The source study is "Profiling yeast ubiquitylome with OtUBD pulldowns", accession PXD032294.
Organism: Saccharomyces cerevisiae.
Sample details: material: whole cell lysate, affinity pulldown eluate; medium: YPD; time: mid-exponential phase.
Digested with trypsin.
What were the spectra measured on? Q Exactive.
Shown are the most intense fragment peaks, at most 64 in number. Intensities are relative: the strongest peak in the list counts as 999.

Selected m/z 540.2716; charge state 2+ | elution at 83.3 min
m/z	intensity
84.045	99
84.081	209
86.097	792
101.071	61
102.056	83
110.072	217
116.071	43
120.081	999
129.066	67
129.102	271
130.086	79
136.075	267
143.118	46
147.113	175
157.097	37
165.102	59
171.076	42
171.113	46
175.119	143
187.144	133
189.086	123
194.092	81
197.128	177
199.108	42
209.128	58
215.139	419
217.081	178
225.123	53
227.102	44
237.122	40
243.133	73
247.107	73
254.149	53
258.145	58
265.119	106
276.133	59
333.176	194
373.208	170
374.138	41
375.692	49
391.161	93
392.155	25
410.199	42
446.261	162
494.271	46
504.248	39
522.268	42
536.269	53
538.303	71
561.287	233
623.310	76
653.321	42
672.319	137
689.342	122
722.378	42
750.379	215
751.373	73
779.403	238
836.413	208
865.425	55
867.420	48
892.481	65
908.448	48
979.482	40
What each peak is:
mz,ion
175.119,y1
538.303,y4
653.321,y5
750.379,y6
375.692,y6(2+)
217.081,b2
189.086,a2
84.045,E-H2O immonium
86.097,L/I immonium
102.056,E immonium
136.075,Y immonium
Peptide: SELPDIYSR
Match probability: 90%
Formula: C47H74N12O17
Theoretical neutral mass: 1078.5295 Da
Precursor mass error: -0.8 ppm
Share of listed intensity explained: 25%
Bond coverage: 5 of 8
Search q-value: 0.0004
Taxon: Saccharomyces cerevisiae
Precursor neutral mass: 1078.529 Da
Another precursor seems to contribute: EIFQDIGEK [z=2] - y1 147.113, b2 243.133, y3 333.176, y4 446.261, y5 561.287, y6 689.342, y7 836.413